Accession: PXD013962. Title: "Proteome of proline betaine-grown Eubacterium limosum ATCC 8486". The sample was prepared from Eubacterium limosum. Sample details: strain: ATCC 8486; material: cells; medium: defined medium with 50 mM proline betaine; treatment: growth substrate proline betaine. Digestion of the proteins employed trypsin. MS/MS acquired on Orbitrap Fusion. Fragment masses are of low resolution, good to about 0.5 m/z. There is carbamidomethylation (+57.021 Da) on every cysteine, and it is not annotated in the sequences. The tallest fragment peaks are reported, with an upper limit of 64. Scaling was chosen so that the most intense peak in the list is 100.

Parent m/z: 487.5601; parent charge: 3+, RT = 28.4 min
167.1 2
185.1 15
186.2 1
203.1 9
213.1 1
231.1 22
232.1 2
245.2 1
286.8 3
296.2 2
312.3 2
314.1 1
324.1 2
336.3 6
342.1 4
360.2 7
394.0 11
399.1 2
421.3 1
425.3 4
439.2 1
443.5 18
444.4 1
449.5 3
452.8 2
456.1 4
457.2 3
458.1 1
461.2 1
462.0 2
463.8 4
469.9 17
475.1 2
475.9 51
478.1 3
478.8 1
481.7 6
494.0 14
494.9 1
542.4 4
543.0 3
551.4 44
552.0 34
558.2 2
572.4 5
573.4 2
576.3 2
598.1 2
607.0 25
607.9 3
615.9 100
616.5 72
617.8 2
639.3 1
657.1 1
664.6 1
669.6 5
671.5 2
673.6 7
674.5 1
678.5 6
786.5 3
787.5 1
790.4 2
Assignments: 425.3 [y3+ +IHR], 572.4 [y4+ +F], 286.8 [y4++], 336.3 [y5++ +V], 786.5 [y6+ +D], 394.0 [y6++], 443.5 [y7++ +V], 494.0 [y8++ +T], 551.4 [y9++ +D], 615.9 [y10++ +E], 673.6 [y11++ +D], 231.1 [b2+ +DD], 360.2 [b3+ +E], 475.1 [b4+ +D], 576.3 [b5+ +T], 607.0 [y10-H2O++], 342.1 [b3-H2O+], 203.1 [a2+], 481.7 [precursor-H2O+++], 573.4 [y4+ 13C], 787.5 [y6+ 13C]
Top hit: DDEDTVDVFIHR
P(correct): 99%
Elemental formula: C62H93N17O24 | Calculated monoisotopic mass: 1459.6579 Da | Error: +0.4 ppm | Matched intensity: 52% | Backbone bonds with an ion: 9 of 11 | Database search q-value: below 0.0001 | Measured neutral mass: 1459.658 Da